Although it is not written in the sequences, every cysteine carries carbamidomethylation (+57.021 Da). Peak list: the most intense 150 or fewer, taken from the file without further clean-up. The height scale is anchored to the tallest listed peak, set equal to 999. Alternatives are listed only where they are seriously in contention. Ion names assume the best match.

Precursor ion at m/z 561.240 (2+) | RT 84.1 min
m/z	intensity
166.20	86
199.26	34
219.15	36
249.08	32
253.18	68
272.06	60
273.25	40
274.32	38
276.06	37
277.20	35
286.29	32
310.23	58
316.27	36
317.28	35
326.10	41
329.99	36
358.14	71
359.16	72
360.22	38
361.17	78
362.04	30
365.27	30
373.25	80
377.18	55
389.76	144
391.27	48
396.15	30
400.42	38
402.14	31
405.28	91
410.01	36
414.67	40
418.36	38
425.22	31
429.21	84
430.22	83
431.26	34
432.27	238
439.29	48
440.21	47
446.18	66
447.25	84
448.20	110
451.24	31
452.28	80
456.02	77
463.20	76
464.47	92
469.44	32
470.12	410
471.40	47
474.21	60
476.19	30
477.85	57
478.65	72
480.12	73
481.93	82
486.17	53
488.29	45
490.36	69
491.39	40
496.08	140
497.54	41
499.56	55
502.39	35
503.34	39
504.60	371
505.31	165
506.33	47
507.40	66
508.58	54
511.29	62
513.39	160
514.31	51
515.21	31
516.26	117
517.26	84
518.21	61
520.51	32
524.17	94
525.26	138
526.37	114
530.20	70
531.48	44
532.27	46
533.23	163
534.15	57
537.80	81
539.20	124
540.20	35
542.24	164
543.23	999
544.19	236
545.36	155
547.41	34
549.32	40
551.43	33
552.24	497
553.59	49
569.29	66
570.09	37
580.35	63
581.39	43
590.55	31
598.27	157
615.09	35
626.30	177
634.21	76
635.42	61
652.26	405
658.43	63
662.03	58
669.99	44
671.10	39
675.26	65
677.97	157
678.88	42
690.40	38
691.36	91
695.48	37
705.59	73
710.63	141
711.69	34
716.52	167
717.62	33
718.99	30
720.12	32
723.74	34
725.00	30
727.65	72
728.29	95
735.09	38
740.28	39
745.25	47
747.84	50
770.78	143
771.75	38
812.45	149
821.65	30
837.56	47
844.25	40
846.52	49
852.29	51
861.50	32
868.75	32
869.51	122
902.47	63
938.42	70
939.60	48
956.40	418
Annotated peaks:
mz,ion
552.24,p-H2O 2+
956.40,b8
470.12,y4
652.26,b5
598.27,y5
812.45,b6
869.51,b7
728.29,y6-NH3
524.17,b4
166.20,y1
359.16,b3-H2O
938.42,b8-H2O
253.18,y2
310.23,y3
377.18,b3
939.60,b8-H2O isotope
Possible peptides:
- QFTFQCGSF	almost certain, 99%
Modified residues: only the fixed ones | Theoretical neutral mass: 1120.4648 Da | Cleavages seen: 6 of 8 | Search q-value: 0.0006 | Measured neutral mass: 1120.465 Da | Specificity: one end was not made by the enzyme | Residues whose order the peaks leave open: Q1-T3

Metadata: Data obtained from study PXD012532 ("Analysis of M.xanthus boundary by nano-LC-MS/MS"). The biological source of the sample is Myxococcus xanthus DK 1622. Proteomics of Myxococcus xanthus colony boundaries formed between wild-type DK1622 and the incompatible immunity mutant ΔMXAN_0049 on agar plates. Cells from the boundary zone are compared with cells from non-boundary interaction zones (DK1622 against DK1622 and ΔMXAN_0049 against ΔMXAN_0049), with three biological replicates each. Sample details: strain: DK1622; material: colony cells from interaction zone; medium: CTT agar (1.5%); pairing: wild type with wild type (non-boundary); genotype: wild type. The peptides result from digestion with trypsin. These are CID spectra acquired on LTQ Orbitrap Velos. Fragment m/z values are accurate only to about 0.5.